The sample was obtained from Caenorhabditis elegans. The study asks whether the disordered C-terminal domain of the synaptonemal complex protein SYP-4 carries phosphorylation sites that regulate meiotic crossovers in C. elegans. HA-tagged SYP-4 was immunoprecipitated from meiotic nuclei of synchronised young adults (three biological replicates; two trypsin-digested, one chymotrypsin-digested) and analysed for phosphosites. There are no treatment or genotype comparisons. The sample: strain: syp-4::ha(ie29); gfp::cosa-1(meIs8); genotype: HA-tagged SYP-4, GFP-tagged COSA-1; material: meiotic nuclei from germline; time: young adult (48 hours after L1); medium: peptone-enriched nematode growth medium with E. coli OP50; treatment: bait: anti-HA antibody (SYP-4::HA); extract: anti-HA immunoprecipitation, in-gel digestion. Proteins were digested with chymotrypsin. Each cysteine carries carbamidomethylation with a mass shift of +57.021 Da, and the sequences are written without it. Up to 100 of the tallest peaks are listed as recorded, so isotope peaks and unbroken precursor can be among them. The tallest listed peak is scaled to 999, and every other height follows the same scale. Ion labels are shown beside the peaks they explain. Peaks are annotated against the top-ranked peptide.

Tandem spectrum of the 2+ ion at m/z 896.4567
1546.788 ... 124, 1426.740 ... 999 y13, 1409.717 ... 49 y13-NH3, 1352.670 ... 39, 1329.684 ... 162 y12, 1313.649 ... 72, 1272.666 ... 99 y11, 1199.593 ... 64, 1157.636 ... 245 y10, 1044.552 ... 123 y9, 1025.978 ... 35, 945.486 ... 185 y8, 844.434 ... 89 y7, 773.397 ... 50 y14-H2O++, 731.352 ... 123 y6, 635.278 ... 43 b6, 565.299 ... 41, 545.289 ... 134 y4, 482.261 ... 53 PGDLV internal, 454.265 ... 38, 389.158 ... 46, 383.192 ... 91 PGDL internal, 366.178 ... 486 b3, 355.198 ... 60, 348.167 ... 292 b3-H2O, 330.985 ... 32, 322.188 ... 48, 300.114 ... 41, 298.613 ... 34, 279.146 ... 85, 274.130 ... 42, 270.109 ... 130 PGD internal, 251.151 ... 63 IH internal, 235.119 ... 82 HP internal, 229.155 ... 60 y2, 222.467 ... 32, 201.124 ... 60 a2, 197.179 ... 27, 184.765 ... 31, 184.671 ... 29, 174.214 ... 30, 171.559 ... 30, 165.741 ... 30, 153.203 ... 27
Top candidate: DIHPGDLVTIGECRPL
Certainty: 0.99
Error: +0.2 ppm | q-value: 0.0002 | Taxon: Caenorhabditis elegans | Cleavage: one end was not made by the enzyme | Order not fixed by the main ion series: D1-H3, G11-E12, C13-R14, P15-L16